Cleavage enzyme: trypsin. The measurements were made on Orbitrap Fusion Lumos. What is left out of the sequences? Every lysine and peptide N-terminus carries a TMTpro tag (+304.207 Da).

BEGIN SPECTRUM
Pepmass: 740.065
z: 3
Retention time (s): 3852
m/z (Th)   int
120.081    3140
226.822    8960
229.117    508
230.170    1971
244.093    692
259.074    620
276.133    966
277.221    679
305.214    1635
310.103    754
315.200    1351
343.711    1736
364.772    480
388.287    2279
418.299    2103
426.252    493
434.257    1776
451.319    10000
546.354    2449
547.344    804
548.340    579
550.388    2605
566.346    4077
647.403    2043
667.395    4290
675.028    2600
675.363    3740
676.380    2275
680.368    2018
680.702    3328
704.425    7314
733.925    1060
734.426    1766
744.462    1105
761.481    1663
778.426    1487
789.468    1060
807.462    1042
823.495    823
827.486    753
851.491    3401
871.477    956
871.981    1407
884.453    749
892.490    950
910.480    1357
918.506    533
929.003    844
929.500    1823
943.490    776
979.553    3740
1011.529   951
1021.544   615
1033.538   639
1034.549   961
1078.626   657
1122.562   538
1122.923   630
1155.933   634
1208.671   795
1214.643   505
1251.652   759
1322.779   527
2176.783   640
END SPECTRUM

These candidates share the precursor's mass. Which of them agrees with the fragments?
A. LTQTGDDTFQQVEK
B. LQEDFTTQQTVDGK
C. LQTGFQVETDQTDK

LQTGFQVETDQTDK (C).

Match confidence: confident
Fragment assignments: {"Imm-F": 120.081, "int(VE)": 229.117, "int(DQ)": 244.093, "int(FQ)": 276.133, "whole tag": 305.214, "b1": 418.299, "y1": 451.319, "b2": 546.354, "y2-H2O": 548.340, "y2": 566.346, "b3": 647.403, "y3": 667.395, "b4": 704.425, "y4-NH3": 778.426, "a5": 823.495, "b5": 851.491, "y5": 910.480, "b6": 979.553, "y6": 1011.529, "b7": 1078.626, "y7-H2O": 1122.562}